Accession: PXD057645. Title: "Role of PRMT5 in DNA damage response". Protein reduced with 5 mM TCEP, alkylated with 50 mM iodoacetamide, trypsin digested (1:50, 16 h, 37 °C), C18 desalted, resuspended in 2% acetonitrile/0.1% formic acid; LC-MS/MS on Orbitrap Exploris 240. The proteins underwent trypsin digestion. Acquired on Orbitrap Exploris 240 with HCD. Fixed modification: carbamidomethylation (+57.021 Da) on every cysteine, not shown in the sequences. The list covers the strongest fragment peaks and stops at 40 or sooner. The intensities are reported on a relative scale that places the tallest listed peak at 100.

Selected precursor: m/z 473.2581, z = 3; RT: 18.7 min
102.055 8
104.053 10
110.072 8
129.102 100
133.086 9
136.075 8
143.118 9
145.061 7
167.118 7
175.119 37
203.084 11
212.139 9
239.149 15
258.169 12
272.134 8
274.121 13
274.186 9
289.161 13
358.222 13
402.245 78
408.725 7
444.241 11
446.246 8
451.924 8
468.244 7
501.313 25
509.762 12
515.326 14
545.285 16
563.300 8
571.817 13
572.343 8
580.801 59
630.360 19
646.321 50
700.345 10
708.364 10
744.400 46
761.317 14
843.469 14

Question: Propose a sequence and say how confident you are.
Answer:
- M(ox)KGNKVNEVLNR (0.99)

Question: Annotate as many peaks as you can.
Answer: 175.119 -> y1, 289.161 -> y2, 402.245 -> y3, 501.313 -> y4, 630.360 -> y5, 744.400 -> y6, 843.469 -> y7, 571.817 -> y10²⁺, 272.134 -> y2-NH3, 563.300 -> y10-NH3²⁺, 212.139 -> b2-CH4SO, 451.924 -> precursor-CH4SO³⁺, 102.055 -> imm(E), 104.053 -> imm(M)

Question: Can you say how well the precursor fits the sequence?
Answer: The expected m/z is 473.2575, making the error +1.2 ppm.

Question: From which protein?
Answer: GTP-binding protein 4 (GTPBP4, Q9BZE4), residues 348 to 359.